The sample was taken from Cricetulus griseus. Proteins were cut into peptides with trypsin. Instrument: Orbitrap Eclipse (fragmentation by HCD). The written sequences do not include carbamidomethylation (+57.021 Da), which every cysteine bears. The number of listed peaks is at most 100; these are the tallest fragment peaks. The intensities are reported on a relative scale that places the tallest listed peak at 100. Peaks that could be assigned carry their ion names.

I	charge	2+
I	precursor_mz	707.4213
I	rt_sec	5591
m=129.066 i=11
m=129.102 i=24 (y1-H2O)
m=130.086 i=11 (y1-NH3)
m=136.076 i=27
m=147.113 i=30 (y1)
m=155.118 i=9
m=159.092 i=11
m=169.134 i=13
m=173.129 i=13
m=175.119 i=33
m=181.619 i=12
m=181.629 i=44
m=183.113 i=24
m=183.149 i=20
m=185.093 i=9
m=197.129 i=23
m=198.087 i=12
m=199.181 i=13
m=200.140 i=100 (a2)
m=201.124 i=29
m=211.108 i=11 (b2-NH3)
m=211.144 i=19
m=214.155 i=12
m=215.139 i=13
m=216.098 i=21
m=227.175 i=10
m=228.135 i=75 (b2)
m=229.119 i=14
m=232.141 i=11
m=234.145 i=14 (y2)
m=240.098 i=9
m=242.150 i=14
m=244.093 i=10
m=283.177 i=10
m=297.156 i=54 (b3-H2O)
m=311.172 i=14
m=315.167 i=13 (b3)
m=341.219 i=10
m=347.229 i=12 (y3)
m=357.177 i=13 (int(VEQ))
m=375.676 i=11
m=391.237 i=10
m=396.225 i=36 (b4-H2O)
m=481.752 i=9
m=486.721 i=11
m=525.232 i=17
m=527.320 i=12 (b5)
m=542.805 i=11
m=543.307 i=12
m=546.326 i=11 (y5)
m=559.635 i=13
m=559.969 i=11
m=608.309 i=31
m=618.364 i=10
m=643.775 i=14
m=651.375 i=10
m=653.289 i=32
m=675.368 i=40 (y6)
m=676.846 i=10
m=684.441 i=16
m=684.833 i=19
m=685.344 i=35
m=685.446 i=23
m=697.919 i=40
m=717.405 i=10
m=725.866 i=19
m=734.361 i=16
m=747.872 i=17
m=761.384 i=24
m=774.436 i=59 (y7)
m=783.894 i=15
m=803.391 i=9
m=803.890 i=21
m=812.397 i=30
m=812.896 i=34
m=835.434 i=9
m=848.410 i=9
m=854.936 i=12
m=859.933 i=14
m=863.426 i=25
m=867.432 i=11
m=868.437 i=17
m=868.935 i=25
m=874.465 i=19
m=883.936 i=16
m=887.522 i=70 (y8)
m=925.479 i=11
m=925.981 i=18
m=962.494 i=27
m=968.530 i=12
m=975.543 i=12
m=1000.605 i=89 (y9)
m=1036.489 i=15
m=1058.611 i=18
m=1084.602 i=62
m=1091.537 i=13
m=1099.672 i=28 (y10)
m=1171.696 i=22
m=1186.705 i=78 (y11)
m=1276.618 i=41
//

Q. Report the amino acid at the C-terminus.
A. K = lysine.

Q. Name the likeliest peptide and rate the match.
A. NLSVLLVEQALSK
Match confidence: very strong

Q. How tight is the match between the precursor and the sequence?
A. m/z (calc) = 707.4192; error = +2.9 ppm.

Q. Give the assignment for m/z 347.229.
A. At m/z 347.229 the ion is y3, which denotes the last 3 residues (LSK), charge 1+.

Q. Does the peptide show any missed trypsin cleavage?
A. There are none.